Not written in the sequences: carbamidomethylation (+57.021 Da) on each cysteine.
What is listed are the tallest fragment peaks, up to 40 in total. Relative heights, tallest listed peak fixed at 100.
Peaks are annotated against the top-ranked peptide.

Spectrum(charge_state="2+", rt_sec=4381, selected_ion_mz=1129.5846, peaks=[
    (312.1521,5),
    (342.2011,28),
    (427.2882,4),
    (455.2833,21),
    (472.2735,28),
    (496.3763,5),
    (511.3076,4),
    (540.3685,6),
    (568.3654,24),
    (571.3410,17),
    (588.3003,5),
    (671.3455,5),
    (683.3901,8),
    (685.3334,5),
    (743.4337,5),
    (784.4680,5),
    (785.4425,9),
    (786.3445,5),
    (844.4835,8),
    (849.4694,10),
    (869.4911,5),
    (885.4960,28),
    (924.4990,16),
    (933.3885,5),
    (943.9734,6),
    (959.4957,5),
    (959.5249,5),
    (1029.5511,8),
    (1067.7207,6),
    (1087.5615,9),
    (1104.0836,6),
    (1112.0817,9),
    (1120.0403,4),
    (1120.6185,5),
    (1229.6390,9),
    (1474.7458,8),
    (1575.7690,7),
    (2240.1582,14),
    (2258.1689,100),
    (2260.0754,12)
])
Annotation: {"472.2735": "y_4", "571.3410": "y_5 +V", "743.4337": "y_7 +AT", "844.4835": "y_8 +T", "1229.6390": "y_12", "1474.7458": "y_15 +TGS", "1575.7690": "y_16 +T", "342.2011": "b_3 +IID", "455.2833": "b_4 +I", "568.3654": "b_5 +I", "683.3901": "b_6 +D", "885.4960": "b_8 +TT", "1029.5511": "b_10 +GS", "924.4990": "b_9-H2O", "427.2882": "a_4", "2258.1689": "parent"}
Proposed sequence: IIDIIDTTGSGDVNTATVVEPK 0.99
Monoisotopic mass: 2257.1689 Da
Mass error: -6.3 ppm
Explained intensity: 67%
Organism: Bos taurus
Neutral mass: 2257.155 Da

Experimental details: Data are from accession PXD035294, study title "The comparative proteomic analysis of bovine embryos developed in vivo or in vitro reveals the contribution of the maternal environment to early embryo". The analysed material came from Bos taurus. Protein cleavage by trypsin. The measurements were made on timsTOF.